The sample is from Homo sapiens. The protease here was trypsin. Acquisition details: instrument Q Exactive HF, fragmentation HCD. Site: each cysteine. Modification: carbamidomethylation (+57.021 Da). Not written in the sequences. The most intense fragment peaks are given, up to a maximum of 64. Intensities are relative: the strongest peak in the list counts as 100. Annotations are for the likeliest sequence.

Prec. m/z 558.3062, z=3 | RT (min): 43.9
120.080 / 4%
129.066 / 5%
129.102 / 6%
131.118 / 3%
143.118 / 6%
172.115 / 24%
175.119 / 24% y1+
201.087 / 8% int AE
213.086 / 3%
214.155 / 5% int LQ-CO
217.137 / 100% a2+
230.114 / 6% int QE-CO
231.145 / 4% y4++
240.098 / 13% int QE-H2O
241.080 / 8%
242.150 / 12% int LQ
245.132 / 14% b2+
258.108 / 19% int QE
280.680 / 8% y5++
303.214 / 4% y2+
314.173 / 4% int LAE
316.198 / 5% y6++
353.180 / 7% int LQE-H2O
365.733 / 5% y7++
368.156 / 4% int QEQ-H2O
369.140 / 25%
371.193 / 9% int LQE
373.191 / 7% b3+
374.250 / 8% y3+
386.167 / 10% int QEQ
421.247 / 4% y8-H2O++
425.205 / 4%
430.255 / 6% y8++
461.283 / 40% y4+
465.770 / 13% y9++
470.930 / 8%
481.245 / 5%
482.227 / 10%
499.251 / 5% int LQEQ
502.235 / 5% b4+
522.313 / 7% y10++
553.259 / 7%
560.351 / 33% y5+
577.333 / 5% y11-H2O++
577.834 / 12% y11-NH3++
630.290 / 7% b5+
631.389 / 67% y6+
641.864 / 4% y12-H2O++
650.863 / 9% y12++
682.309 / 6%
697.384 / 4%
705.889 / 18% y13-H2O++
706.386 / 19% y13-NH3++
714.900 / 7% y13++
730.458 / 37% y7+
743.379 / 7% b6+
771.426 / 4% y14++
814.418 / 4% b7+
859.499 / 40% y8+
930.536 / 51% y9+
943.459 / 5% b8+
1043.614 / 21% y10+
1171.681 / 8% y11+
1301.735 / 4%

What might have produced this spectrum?
MLQEQLAEVAVSAKR
How sure: high

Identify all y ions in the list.
y1, y2, y3, y4, y5, y6, y7, y8, y9, y10, y11, y12, y13 and y14.

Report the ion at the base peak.
The ion a2+ accounts for m/z 217.137: the first 2 residues (ML), charge 1+, minus CO.

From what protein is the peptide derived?
Collagen alpha-2(IX) chain (COL9A2, Q14055), residues 532 to 546.